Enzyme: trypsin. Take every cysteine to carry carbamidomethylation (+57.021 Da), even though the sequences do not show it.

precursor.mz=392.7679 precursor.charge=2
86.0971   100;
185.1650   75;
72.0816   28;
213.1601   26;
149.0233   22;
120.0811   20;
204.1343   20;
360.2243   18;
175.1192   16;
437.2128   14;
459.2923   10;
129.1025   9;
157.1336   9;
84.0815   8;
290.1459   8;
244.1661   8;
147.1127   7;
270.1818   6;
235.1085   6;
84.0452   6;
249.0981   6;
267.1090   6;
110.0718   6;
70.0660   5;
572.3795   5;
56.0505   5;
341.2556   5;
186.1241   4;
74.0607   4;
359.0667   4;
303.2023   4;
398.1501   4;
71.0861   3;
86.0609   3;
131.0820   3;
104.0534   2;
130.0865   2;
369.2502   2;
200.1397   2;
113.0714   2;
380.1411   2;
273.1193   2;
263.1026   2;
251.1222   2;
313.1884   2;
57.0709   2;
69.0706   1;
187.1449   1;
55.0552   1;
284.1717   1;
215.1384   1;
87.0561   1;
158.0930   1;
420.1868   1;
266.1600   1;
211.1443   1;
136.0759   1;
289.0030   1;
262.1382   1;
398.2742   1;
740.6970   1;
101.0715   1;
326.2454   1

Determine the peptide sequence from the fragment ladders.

For the precursor at m/z 392.7679 in charge state 2+, the neutral mass is 783.521 Da.

The y ladder begins at 19.018 (water plus a proton) and is read from the C-terminus:
y1 147.1127: +128.0949 = K
y2 204.1343: +57.0216 = G
y3 303.2023: +99.0680 = V
y4 360.2243: +57.0220 = G
y5 459.2923: +99.0680 = V
y6 572.3795: +113.0872 = L/I
Gap between the last y ion and the whole peptide (MH+): 212.15 = a gap that may be L/I + V (this step gives no order)

Stepping through the b ions from the N-terminus, beginning from a proton (1.007):
b2 213.1601: +212.1528 = a gap that may be L/I + V (this step gives no order)
b3 326.2454: +113.0853 = L/I

That gives [212.1528 Da]LVGVGK; these steps do not settle the rest. Leu and Ile weigh the same, so both are written L.

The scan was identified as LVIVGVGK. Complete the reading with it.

The gap of 212.1528 is LV, calculated 212.152.
Total: 783.522 Da calculated, 783.521 Da from the precursor.

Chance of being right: 0.99
Peaks accounted for: 86.0971 imm L/I, 185.1650 a2, 72.0816 imm V, 213.1601 b2, 204.1343 y2, 360.2243 y4, 459.2923 y5, 129.1025 y1-18, 84.0815 imm K-17, 147.1127 y1, 270.1818 internal IVG, 572.3795 y6, 186.1241 y2-18, 303.2023 y3, 130.0865 y1-17, 369.2502 internal VIVG, 313.1884 internal VGVG, 326.2454 b3